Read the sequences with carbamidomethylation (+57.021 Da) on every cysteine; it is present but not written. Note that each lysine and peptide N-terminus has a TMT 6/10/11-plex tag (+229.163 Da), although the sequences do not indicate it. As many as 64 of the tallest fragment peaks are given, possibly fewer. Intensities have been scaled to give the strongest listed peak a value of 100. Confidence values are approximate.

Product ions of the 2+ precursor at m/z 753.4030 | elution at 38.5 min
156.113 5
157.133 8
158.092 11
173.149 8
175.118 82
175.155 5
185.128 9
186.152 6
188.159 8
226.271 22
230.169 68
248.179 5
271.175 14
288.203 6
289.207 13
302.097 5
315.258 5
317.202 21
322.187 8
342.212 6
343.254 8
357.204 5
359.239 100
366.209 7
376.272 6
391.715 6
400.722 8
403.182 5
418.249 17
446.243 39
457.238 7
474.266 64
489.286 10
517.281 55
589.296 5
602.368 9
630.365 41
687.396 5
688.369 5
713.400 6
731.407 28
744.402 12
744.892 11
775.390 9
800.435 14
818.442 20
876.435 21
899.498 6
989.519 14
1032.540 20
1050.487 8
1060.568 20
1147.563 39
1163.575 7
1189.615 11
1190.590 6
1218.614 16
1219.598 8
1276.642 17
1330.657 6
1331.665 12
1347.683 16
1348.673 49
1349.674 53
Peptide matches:
* SEAITSVDDAIR (99%)
Elemental formula: C60[13C]4H109N16[15N]O24
Calculated mass: 1504.7936 Da
Precursor error: -1.4 ppm
Share of listed intensity explained: 75%
Bonds covered: 11 of 11
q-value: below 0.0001
Source protein: Epidermal growth factor receptor kinase substrate 8-like protein 2 (EPS8L2, Q9H6S3)
Residues: 65-76
Order taken from the database: none
Ion assignments: AI-CO internal (157.133) | y1-NH3 (158.092) | y1 (175.118) | AI internal (185.128) | whole tag (230.169) | y2-NH3 (271.175) | y2 (288.203) | a1 (289.207) | DDA internal (302.097) | b1 (317.202) | y3-NH3 (342.212) | y3 (359.239) | TSVD internal (403.182) | a2 (418.249) | b2 (446.243) | y4-NH3 (457.238) | y4 (474.266) | a3 (489.286) | b3 (517.281) | y5 (589.296) | a4 (602.368) | b4 (630.365) | y6 (688.369) | b5-H2O (713.400) | b5 (731.407) | parent-H2O(2+) (744.402) | parent-NH3(2+) (744.892) | y7 (775.390) | b6-H2O (800.435) | b6 (818.442) | y8 (876.435) | b7-H2O (899.498) | y9 (989.519) | b8 (1032.540) | y10 (1060.568) | b9 (1147.563) | y11 (1189.615) | b10 (1218.614) | b11 (1331.665)

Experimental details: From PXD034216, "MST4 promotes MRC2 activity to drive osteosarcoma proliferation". Species of origin: Homo sapiens. The sample: strain: SaOS-2; material: osteosarcoma cells; tmt mix: MST4 overexpression and empty vector control, three replicates each. Peptides were generated by digestion with trypsin. Fragmentation was carried out by HCD, with Orbitrap Fusion as the instrument.